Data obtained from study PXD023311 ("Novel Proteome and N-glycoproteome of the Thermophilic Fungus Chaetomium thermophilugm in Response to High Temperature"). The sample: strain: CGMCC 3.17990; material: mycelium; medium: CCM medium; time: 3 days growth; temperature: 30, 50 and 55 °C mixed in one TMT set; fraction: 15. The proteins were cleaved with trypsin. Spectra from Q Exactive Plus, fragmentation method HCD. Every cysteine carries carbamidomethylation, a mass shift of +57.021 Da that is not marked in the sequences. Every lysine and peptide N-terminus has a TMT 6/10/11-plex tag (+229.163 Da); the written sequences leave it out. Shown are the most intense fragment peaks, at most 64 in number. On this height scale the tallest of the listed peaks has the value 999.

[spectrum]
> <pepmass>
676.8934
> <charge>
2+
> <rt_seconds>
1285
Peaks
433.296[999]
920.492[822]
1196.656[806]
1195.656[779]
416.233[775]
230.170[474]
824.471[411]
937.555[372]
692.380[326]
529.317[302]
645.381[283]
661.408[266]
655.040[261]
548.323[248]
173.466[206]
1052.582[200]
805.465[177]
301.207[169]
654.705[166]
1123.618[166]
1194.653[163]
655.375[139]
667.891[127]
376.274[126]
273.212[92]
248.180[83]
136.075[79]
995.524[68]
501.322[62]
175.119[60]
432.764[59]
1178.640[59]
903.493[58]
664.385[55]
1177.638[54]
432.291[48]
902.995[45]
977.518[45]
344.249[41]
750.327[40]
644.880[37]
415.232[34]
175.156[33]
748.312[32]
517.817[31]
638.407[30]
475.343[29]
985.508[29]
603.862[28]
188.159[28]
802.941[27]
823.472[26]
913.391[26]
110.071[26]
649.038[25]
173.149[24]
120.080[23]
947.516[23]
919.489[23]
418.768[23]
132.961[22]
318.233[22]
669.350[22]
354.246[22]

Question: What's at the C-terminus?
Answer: K, that is, lysine.

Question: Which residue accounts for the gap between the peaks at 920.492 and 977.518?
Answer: With a residue mass of 57.021, glycine (G) matches the gap of 57.026.

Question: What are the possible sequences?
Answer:
1) ADIYLN(+0.98)GK, probability 99%

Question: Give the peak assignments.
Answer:
  433.296 y2
  920.492 b6
  416.233 b2
  230.170 intact tag
  824.471 y5
  937.555 y6
  692.380 b4
  529.317 b3
  661.408 y4
  548.323 y3
  1052.582 y7
  805.465 b5
  301.207 b1
  667.891 parent-H2O 2+
  376.274 y1
  273.212 a1
  136.075 immonium Y
  501.322 a3
  664.385 a4
  977.518 b7

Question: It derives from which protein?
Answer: Hydrolase-like protein (CTHT_0049390, G0SB94, Chaetomium thermophilum), residues 132 to 139.

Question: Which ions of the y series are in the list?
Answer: y1, y2, y3, y4, y5, y6 and y7.

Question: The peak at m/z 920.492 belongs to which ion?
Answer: The signal at m/z 920.492 is annotated b6: the first 6 residues (ADIYLN), charge 1+.

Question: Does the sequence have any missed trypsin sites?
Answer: Count: 0.